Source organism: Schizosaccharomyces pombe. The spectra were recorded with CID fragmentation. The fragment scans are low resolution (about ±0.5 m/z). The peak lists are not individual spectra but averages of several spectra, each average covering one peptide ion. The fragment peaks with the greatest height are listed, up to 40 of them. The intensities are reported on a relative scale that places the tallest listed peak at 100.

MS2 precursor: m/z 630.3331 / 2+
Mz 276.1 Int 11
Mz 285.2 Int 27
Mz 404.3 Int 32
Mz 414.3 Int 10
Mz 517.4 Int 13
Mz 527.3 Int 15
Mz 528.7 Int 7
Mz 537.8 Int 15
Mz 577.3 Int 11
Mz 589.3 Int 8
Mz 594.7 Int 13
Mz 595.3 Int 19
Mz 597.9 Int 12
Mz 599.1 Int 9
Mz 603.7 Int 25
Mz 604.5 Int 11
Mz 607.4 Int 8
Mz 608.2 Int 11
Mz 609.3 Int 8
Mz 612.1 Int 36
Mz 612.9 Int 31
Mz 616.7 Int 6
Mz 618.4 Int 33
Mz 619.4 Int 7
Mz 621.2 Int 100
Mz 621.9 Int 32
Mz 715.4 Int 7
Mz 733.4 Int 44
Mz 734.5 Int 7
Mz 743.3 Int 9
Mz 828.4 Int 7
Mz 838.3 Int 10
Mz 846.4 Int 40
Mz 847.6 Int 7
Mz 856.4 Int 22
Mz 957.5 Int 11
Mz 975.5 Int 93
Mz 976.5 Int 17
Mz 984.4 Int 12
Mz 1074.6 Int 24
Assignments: 621.2 -> prec-18^2, 975.5 -> y8, 733.4 -> y6, 846.4 -> y7, 618.4 -> y5, 404.3 -> y3, 285.2 -> b3, 1074.6 -> y9, 856.4 -> b8, 976.5 -> y8 M+1, 537.8 -> y9^2, 527.3 -> b5, 517.4 -> y4, 984.4 -> b9, 276.1 -> y2, 957.5 -> y8-18, 414.3 -> b4, 743.3 -> b7, 847.6 -> y7 M+1, 734.5 -> y6 M+1, 619.4 -> y5 M+1
Assignment: NAVELDTIQTR - near certain
Molecular formula: C52H90N16O20
Share of listed intensity explained: 67%
Cleavages seen: 8 of 10
Protein's organism: Schizosaccharomyces pombe
Order taken from the database: N1-A2, T10-R11